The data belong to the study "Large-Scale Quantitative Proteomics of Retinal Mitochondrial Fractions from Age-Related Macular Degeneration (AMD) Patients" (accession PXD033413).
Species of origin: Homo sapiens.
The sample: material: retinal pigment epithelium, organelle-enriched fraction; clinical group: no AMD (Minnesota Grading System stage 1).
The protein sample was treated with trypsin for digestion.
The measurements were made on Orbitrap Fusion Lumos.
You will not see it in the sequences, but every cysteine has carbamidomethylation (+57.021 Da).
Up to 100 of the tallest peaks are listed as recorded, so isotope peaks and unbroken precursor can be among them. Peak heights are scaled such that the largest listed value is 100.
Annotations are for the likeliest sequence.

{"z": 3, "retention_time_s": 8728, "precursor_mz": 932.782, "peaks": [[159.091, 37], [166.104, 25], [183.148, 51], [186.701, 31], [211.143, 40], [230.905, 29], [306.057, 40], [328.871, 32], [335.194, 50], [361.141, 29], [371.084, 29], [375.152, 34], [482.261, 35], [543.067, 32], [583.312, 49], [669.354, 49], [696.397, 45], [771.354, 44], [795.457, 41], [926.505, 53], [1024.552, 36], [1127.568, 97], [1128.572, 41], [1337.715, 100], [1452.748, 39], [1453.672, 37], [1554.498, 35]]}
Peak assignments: 159.091 immonium W; 335.194 y3; 375.152 int(MGW); 482.261 y4; 583.312 y5; 669.354 y12(2+); 696.397 y6; 771.354 b6; 795.457 y7; 926.505 y8; 1127.568 y10; 1128.572 y10+i; 1337.715 y12; 1452.748 y13
Proposed sequence: WENPLMGWASTADPLSNMVLTFSTK, probability 90%
Mods: none
Monoisotopic mass: 2795.3299 Da
Matched intensity: 62%
Backbone bonds with an ion: 10 of 24
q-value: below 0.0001
Taxon: Homo sapiens
Measured neutral mass: 2795.324 Da
Order taken from the database: W1-M6, G7-A12, P14-L15, S16-N17, S23-K25